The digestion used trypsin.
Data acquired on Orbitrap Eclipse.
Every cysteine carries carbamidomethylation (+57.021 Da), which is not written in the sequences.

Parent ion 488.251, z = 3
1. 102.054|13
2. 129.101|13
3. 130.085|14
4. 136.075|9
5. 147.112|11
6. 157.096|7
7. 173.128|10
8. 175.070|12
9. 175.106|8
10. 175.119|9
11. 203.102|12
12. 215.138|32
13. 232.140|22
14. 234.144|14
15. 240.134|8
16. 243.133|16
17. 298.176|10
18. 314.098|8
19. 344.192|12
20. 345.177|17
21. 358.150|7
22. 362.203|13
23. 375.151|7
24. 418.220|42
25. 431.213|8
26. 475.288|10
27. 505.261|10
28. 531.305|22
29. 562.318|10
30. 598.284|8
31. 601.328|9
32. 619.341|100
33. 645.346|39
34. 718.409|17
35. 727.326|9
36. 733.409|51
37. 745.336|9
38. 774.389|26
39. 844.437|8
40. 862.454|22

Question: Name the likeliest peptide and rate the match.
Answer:
* TTIDGQEVGSIQSK | 99%

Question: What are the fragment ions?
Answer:
m/z 147.11: y1 +K
m/z 234.14: y2 +S
m/z 362.20: y3 +Q
m/z 475.29: y4 +I
m/z 562.32: y5 +S
m/z 619.34: y6 +G
m/z 718.41: y7 +V
m/z 203.10: b2 +TT
m/z 431.21: b4 +ID
m/z 745.34: b7 +GQE
m/z 129.10: y1-H2O
m/z 130.09: y1-NH3
m/z 344.19: y3-H2O
m/z 345.18: y3-NH3
m/z 601.33: y6-H2O
m/z 298.18: b3-H2O
m/z 598.28: b6-H2O
m/z 727.33: b7-H2O
m/z 175.11: a2
m/z 157.10: int VG
m/z 215.14: int TI
m/z 102.05: imm. E
Probably mixed in: DSENLWGR (2+), giving y1 175.12, y2 232.14, y3 418.22, y4 531.31, y5 645.35, y6 774.39